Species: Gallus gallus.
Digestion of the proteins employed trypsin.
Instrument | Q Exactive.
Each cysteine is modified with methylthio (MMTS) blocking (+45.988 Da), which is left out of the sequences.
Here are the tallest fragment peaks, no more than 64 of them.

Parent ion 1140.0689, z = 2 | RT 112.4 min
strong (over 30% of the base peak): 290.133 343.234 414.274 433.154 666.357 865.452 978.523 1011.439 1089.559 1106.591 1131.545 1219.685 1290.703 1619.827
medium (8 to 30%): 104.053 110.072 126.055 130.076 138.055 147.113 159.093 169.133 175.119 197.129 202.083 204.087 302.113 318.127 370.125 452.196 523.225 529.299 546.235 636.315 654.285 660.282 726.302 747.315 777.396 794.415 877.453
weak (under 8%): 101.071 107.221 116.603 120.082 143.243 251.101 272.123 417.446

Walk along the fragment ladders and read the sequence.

Charge 2+ and m/z 1140.0689 put the neutral mass of the precursor at 2278.123 Da.

y series, C-terminal residue first, counted from water plus a proton (19.018):
y1 147.113: +128.095 = K
y3 343.234: +196.121 = perhaps P + V (order unknown)
y4 414.274: +71.040 = A
y5 529.299: +115.025 = D
y6 666.357: +137.058 = H
y7 794.415: +128.058 = Q
y8 865.452: +71.037 = A
y9 978.523: +113.071 = L/I
y10 1106.591: +128.068 = Q
y11 1219.685: +113.094 = L/I
y12 1290.703: +71.018 = A
y? 1619.827: +329.124 = a gap, left open
Spacing between the final y ion and MH+: 659.30 = a gap, left open

b ladder (N-terminus first), start = proton (1.007):
b2 318.127: +317.120 = perhaps M + W (order unknown)
b3 433.154: +115.027 = D
b4 546.235: +113.081 = L/I
b5 660.282: +114.047 = N
b6 747.315: +87.033 = S

Across the two ladders, b 747.315 to the complement of y 1290.703: 242.12 = perhaps E + L/I, or K + N, or N + Q (order unknown)

Together the steps give <gap 317.120>DLNS<gap 242.12>ALQLAQHDA<gap 196.121>K, with each open stretch written as its mass. Leu and Ile weigh the same, so both are written L.

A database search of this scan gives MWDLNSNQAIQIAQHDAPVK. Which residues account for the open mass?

MW accounts for the 317.120 gap (calc. 317.120).
NQ accounts for the 242.12 gap (calc. 242.102).
PV accounts for the 196.121 gap (calc. 196.121).
Whole peptide: calculated 2278.116 Da, measured 2278.123.

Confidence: 0.99
Explained peaks: 147.113: y1 +K, 343.234: y3 +PV, 414.274: y4 +A, 529.299: y5 +D, 666.357: y6 +H, 794.415: y7 +Q, 865.452: y8 +A, 978.523: y9 +I, 1106.591: y10 +Q, 1219.685: y11 +I, 1290.703: y12 +A, 1619.827: y15 +SNQ, 318.127: b2 +MW, 433.154: b3 +D, 546.235: b4 +L, 660.282: b5 +N, 747.315: b6 +S, 777.396: y7-NH3, 1089.559: y10-NH3, 290.133: a2, 1131.545: prec-NH3^2+, 169.133: PV-CO internal, 197.129: PV internal, 202.083: NS internal, 302.113: WD internal, 101.071: immonium Q, 104.053: immonium M, 110.072: immonium H, 159.093: immonium W